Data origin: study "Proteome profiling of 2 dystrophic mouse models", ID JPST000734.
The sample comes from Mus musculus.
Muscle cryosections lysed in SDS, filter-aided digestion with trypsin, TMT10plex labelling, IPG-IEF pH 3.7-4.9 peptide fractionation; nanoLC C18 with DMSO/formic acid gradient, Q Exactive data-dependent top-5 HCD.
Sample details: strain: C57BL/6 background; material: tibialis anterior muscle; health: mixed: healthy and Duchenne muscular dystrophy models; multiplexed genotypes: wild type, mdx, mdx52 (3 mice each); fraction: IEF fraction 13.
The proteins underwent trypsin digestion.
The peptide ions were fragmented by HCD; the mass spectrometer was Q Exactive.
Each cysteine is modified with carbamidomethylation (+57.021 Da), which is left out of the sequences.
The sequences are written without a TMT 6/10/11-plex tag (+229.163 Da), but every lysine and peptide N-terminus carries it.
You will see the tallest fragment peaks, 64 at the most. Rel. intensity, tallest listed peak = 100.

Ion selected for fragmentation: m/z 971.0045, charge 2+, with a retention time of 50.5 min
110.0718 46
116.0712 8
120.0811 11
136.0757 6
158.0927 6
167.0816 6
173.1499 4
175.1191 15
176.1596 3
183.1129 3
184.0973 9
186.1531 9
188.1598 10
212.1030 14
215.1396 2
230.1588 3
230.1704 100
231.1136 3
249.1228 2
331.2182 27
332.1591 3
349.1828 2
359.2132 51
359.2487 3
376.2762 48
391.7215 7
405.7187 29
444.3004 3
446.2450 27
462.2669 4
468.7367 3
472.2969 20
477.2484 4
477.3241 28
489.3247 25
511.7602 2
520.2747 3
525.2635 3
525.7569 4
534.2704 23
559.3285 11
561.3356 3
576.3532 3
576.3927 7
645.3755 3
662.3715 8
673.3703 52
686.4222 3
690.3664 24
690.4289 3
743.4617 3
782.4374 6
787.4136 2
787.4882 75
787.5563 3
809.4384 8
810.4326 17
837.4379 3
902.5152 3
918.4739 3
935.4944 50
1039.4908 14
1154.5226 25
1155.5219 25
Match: ELW(diox)FSDDPNVTK (good, 90%)
PTMs: dioxidation on W3 | Theoretical neutral mass: 1939.9933 Da | Precursor error: +0.6 ppm | Share of listed intensity explained: 52% | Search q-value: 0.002 | Protein match: Apoptosis-inducing factor 1, mitochondrial (Aifm1, Q9Z0X1) | Species: Mus musculus | Order not fixed by the main ion series: S5-D6
Ions assigned:
110.0718 46 unknown
116.0712 8 unknown
120.0811 11 immonium F
136.0757 6 unknown
158.0927 6 unknown
167.0816 6 unknown
173.1499 4 unknown
175.1191 15 unknown
176.1596 3 unknown
183.1129 3 unknown
184.0973 9 unknown
186.1531 9 unknown
188.1598 10 unknown
212.1030 14 unknown
215.1396 2 unknown
230.1588 3 unknown
230.1704 100 intact tag
231.1136 3 unknown
249.1228 2 unknown
331.2182 27 a1
332.1591 3 unknown
349.1828 2 unknown
359.2132 51 b1
359.2487 3 y1-NH3
376.2762 48 y1
391.7215 7 unknown
405.7187 29 unknown
444.3004 3 a2
446.2450 27 unknown
462.2669 4 unknown
468.7367 3 unknown
472.2969 20 b2
477.2484 4 unknown
477.3241 28 y2
489.3247 25 unknown
511.7602 2 unknown
520.2747 3 unknown
525.2635 3 unknown
525.7569 4 unknown
534.2704 23 unknown
559.3285 11 unknown
561.3356 3 unknown
576.3532 3 unknown
576.3927 7 y3
645.3755 3 unknown
662.3715 8 a3
673.3703 52 unknown
686.4222 3 unknown
690.3664 24 b3
690.4289 3 y4
743.4617 3 unknown
782.4374 6 unknown
787.4136 2 unknown
787.4882 75 y5
787.5563 3 unknown
809.4384 8 a4
810.4326 17 unknown
837.4379 3 b4
902.5152 3 y6
918.4739 3 unknown
935.4944 50 unknown
1039.4908 14 b6
1154.5226 25 b7
1155.5219 25 b7 13C